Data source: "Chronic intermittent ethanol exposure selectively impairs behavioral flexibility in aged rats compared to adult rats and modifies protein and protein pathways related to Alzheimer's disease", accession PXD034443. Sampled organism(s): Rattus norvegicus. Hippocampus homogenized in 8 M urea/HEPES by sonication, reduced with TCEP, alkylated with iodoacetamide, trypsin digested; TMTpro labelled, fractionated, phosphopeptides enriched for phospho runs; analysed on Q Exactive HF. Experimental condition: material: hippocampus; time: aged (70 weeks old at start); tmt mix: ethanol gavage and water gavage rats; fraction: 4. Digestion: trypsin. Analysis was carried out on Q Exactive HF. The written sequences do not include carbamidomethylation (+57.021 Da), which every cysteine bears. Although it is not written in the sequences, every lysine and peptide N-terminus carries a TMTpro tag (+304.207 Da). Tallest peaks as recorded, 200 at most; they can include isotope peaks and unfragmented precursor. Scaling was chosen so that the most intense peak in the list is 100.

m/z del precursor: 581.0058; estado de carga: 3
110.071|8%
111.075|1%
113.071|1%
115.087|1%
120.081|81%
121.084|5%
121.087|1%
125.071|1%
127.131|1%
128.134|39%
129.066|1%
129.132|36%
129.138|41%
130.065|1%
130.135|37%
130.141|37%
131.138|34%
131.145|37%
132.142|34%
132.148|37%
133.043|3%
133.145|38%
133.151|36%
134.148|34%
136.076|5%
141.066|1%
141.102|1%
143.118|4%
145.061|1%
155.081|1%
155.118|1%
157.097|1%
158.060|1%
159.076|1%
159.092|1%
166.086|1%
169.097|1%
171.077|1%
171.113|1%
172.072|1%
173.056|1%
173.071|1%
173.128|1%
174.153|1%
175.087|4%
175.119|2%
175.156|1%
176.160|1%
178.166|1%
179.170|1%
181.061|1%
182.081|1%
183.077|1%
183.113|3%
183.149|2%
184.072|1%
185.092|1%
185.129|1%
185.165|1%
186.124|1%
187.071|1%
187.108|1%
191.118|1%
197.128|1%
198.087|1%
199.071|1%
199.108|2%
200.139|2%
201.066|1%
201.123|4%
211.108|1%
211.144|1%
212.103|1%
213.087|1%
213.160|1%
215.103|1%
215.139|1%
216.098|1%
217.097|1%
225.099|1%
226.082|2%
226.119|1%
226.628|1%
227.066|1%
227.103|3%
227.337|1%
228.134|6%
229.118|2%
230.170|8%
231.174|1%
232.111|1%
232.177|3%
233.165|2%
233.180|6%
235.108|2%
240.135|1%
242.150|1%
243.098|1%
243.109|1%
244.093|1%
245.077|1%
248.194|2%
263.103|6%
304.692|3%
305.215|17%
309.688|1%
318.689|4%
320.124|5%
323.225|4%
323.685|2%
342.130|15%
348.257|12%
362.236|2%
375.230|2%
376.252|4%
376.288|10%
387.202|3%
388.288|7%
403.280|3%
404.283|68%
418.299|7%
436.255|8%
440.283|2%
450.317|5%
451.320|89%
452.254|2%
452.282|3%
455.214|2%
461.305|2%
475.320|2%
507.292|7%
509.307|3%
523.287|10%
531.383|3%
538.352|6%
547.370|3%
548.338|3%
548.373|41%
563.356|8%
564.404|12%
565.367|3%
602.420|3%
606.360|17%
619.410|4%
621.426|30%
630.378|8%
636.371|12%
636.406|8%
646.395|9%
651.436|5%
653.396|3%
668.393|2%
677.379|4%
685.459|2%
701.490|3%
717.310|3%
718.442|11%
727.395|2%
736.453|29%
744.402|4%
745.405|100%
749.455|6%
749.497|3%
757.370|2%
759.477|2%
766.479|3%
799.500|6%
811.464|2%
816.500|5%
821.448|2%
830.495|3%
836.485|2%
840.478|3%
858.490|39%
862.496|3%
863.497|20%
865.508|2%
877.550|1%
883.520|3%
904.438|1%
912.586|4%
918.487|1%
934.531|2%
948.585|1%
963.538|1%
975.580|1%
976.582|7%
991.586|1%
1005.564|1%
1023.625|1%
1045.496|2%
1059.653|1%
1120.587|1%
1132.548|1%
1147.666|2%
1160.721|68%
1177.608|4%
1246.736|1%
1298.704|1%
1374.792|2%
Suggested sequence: VPEDLFN(deam)GLK (0.99)
Mods: deamidation on N7
Calculated mass: 1739.9955 Da
Precursor mass error: +0.1 ppm
Share of listed intensity explained: 67%
Ion assignments: 120.081 Imm-F | 121.084 Imm-F 13C | 127.131 reporter | 128.134 reporter | 129.132 reporter | 129.138 reporter | 130.135 reporter | 130.141 reporter | 131.138 reporter | 131.145 reporter | 132.142 reporter | 132.148 reporter | 133.145 reporter | 133.151 reporter | 134.148 reporter | 143.118 int(GL-CO) | 145.061 int(N(deam)G-CO) | 171.113 int(GL) | 173.056 int(N(deam)G) | 199.108 int(PE-CO) | 201.123 int(DL-CO) | 227.066 int(ED-H2O) | 227.103 int(PE) | 229.118 int(DL) | 235.108 int(FN(deam)-CO) | 245.077 int(ED) | 263.103 int(FN(deam)) | 305.215 whole tag | 320.124 int(FN(deam)G) | 342.130 int(PED) | 376.288 a1 | 404.283 b1 | 451.320 y1 | 455.214 int(PEDL) | 564.404 y2 | 621.426 y3 | 630.378 b3 | 717.310 int(PEDLFN(deam)) | 718.442 y4-H2O | 727.395 b4-H2O | 736.453 y4 | 745.405 b4 | 830.495 a5 | 840.478 b5-H2O | 858.490 b5 | 883.520 y5 | 1005.564 b6 | 1120.587 b7 | 1177.608 b8